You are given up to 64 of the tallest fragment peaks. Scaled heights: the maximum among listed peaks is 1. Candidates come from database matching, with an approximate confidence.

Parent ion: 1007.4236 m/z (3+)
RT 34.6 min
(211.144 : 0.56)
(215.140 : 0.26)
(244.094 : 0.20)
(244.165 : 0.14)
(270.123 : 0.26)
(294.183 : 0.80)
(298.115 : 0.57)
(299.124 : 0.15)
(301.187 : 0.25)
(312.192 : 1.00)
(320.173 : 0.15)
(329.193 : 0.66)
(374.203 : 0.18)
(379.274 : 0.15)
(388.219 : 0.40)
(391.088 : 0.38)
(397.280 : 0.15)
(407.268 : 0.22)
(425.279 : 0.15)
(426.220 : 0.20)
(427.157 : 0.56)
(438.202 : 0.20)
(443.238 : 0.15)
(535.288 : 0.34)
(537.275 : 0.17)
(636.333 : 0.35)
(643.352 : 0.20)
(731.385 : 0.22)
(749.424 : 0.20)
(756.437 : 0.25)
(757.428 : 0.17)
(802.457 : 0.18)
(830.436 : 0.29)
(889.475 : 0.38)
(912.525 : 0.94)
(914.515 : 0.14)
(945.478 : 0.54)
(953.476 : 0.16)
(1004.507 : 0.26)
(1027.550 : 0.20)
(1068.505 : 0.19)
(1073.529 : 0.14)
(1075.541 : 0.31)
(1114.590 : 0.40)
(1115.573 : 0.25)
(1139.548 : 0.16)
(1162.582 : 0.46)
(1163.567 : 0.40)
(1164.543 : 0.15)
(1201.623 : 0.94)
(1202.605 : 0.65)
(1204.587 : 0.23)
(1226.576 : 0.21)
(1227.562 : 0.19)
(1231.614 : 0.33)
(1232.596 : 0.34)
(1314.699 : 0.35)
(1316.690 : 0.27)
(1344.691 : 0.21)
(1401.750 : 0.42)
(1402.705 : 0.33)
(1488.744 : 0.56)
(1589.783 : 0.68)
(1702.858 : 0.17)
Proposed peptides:
1. (-17.03)-QWEIC(+57.02)DDYPSLQAM(+15.99)GWFNNEVGSM(+15.99)K (0.60)
Measured neutral mass: 3019.249 Da
Annotation:
| m/z | ion |
|---|---|
| 270.123 | a2 |
| 298.115 | b2 |
| 374.203 | y4-64 |
| 427.157 | b3 |
| 438.202 | y4 |
| 537.275 | y5 |
| 1227.562 | y10 |
Apparently also in the isolation window: YRLPSNVDQSALSC(+57.02)SLSADGM(+15.99)LTFSGPK/3 at m/z 1006.48, with y2 244.165, y3 301.187, b2 320.173, y4 388.219, y5 535.288, y6 636.333, b6 731.385, y7 749.424, b8 945.478, y9 953.476, y10 1068.505, y11 1139.548, y12 1226.576, b11 1231.614, b12 1344.691

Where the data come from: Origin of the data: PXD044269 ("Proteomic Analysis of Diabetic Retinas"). Derived from Mus musculus. Sample conditions: strain: C57BL/6J; material: retina; extract: global proteome (no glycan enrichment). The digestion used trypsin. Instrument: LTQ Orbitrap Velos (fragmentation by HCD).